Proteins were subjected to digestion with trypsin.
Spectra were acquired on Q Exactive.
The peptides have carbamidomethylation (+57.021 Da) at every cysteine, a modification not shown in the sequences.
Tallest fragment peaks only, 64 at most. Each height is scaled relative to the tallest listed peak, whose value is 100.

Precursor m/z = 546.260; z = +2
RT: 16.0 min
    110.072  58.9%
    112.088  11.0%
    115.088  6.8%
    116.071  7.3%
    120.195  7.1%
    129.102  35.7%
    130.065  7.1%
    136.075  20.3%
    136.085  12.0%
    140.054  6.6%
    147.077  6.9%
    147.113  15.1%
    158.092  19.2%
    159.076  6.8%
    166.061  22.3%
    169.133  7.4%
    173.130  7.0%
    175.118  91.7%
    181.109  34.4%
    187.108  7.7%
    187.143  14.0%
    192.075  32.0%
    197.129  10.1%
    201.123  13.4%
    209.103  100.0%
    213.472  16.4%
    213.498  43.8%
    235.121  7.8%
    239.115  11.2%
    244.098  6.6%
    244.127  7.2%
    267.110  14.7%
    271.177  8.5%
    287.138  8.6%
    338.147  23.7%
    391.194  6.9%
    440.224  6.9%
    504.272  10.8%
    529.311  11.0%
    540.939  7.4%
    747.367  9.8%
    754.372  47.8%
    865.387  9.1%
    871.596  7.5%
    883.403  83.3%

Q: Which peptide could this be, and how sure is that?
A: AHESYLSER (prob. 0.99)

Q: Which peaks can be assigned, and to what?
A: immonium H at 110.07, immonium R-17 at 112.09, immonium Y at 136.08, y1-17 at 158.09, internal LS-28 at 173.13, y1 at 175.12, a2 at 181.11, internal LS at 201.12, b2 at 209.10, internal HE-28 at 239.12, y4-17(2+) at 244.13, internal HE at 267.11, y2-17 at 287.14, b3 at 338.15, y3 at 391.19, y4 at 504.27, y6 at 754.37, y7 at 883.40

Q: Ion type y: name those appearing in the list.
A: y1, y3, y4, y6 and y7.

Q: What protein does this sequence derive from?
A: Septum formation initiator subfamily protein (ERS007741_00428, A0A655IBB6), residues 92 to 100 (not unique: other genes encoding it, 3).

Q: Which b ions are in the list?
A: b2 and b3.